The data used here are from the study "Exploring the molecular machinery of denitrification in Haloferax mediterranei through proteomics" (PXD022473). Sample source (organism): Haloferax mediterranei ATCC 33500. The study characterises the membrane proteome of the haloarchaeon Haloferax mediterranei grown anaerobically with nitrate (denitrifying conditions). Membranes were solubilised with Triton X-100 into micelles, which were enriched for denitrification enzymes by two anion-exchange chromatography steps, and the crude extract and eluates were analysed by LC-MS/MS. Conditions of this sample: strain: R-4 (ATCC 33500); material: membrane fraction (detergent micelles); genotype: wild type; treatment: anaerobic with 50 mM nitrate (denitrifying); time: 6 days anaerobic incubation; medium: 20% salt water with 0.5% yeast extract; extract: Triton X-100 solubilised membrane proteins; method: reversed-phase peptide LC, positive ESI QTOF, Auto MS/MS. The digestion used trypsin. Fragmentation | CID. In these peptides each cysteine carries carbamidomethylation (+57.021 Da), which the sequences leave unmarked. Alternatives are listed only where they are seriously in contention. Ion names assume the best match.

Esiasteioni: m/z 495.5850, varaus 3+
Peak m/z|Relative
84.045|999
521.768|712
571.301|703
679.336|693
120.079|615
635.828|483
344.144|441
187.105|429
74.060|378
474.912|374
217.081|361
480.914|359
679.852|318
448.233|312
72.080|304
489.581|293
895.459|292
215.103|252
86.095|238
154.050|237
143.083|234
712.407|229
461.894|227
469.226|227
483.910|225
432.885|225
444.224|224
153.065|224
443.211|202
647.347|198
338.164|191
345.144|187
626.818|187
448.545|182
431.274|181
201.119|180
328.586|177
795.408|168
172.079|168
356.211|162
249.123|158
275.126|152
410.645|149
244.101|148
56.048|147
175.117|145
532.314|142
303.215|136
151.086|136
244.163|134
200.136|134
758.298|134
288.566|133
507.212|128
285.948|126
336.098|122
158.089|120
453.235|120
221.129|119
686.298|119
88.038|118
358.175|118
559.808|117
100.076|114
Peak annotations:
y1 175.12
y2 303.22
y3 431.27
y4 532.31
y5 647.35
y7 895.46
y7++ 448.23
y8++ 521.77
y9++ 571.30
y10++ 635.83
y11++ 679.34
b2 215.10
b3 344.14
b4 443.21
y1-NH3 158.09
y10-H2O++ 626.82
a1 100.08
a2 187.11
parent-H2O+++ 489.58
int SE 217.08
int FT-CO 221.13
int FT 249.12
imm. V 72.08
imm. T 74.06
imm. E-H2O 84.05
imm. D 88.04
imm. F 120.08
Best hit: [Delta:H(2)C(2)]-TSEVFTFDTQKR
Confidence in the match: 85%
Monoisotopic mass: 1483.7307 Da
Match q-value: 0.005
Source protein: PGF-CTERM sorting domain-containing protein (HFX_2459, I3R7D4)
Residues: 289-300
Order not shown by the fragments: T6-F7